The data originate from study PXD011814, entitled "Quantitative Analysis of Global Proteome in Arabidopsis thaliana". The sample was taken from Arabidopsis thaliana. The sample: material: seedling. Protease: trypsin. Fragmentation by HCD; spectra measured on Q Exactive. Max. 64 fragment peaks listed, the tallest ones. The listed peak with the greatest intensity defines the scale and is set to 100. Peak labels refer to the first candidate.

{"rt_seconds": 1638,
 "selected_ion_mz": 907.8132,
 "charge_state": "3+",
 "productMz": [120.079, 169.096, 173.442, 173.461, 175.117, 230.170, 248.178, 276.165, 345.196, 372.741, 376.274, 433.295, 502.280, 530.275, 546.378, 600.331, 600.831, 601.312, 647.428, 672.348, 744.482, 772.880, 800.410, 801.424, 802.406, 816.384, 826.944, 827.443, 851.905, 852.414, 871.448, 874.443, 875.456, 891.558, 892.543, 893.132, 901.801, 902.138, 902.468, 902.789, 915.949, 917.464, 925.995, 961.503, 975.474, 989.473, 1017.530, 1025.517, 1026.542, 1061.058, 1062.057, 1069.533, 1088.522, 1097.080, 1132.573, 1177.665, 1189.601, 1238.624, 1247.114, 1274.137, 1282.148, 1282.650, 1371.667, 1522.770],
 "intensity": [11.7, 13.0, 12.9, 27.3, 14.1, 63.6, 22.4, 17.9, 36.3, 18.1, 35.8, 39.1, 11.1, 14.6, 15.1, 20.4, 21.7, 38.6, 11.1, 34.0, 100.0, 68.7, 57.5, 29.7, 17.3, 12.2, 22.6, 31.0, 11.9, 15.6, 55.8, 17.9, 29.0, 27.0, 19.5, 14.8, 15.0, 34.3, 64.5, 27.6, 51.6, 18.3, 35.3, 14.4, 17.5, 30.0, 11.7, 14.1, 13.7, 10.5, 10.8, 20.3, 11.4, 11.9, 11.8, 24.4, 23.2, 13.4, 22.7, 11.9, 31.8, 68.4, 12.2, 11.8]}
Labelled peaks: 376.274 y1 +K(+229.16), 433.295 y2 +G, 546.378 y3 +L, 647.428 y4 +T, 744.482 y5 +P, 372.741 y5++, 891.558 y6 +F, 1177.665 y9 +SAQ, 826.944 y14++, 925.995 y16++ +PT, 961.503 y17++ +A, 1061.058 y19++ +AQ, 345.196 b1 +(+229.16)-D, 530.275 b4 +GGA, 601.312 b5 +A, 672.348 b6 +A, 800.410 b7 +Q, 871.448 b8 +A, 1069.533 b10 +PT, 917.464 y16-NH3++, 502.280 a4, 901.801 p-H2O+++, 902.138 p-NH3+++, 169.096 AP internal, 120.079 imm F, 230.170 whole tag, 827.443 y14++ iso1, 902.468 p-NH3+++ iso1
Best candidate: (+229.16)-DGGAAAQAPTPAIGDSAQFPTLGK(+229.16) with a sodium ion in place of a proton (+21.982 Da) (unlocalised), 0.90